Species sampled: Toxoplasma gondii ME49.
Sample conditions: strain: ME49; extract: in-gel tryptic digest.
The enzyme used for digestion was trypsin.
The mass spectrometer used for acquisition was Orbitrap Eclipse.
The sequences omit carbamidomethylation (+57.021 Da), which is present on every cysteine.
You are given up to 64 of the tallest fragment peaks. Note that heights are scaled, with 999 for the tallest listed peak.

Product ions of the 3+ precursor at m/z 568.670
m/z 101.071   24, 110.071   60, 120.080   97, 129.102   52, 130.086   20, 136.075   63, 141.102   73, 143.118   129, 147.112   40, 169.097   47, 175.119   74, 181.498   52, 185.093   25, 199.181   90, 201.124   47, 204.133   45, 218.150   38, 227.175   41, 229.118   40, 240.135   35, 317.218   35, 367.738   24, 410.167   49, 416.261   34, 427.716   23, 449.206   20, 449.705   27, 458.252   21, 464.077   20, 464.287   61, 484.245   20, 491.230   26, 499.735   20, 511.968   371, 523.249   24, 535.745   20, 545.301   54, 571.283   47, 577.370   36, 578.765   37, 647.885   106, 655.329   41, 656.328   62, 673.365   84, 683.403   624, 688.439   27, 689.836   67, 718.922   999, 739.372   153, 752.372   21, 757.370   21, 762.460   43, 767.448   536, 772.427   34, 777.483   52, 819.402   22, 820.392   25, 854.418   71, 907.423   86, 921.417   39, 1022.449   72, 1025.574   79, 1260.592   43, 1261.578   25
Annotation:
- 175.12: y1
- 416.26: y3
- 545.30: y4
- 673.37: y5
- 772.43: y6
- 1025.57: y9
- 647.89: y11++
- 683.40: y12++
- 718.92: y13++
- 767.45: y14++
- 511.97: y14+++
- 656.33: y5-NH3
- 143.12: a2
- 141.10: PA-CO internal
- 169.10: PA internal
- 240.14: PAA internal
- 101.07: Q immonium
Proposed peptides:
#1 GLPAALRPGVVQELQR | 99%
PTMs: none | Chemical formula: C75H130N24O21 | Cleavages seen: 10 of 15 | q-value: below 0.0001 | Source protein: RING-type E3 ubiquitin transferase (TGME49_280490, A0A125YQ09)